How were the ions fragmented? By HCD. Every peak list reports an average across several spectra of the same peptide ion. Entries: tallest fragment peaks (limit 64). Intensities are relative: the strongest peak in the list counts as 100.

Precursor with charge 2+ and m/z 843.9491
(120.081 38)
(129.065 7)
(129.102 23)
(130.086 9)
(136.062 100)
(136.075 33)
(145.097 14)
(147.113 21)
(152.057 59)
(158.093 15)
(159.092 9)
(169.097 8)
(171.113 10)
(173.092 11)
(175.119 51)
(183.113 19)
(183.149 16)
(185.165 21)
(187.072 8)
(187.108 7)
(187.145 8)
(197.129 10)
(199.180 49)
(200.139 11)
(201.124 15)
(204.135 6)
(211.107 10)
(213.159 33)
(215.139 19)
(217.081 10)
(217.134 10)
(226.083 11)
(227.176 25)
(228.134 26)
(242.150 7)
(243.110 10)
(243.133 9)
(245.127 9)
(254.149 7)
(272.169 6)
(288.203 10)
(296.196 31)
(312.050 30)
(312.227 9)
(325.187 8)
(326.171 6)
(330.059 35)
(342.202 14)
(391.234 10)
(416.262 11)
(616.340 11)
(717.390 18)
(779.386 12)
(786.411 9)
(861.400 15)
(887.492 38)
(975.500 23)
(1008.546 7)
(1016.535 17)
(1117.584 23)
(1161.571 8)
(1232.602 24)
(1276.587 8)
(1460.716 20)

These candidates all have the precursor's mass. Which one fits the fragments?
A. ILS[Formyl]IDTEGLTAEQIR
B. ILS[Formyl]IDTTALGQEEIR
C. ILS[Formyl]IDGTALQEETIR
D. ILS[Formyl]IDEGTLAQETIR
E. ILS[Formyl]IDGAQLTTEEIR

A = ILS[Formyl]IDTEGLTAEQIR.

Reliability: 0.98
Assignments:
- y1, 175.119
- a2, 199.180
- y8, 887.492
- b2, 227.176
- y11, 1232.602
- y10, 1117.584
- y13, 1460.716
- y6, 717.390
- y9, 1016.535
- y1-NH3, 158.093
- b3, 342.202
- y5, 616.340
- y3, 416.262
- y2, 288.203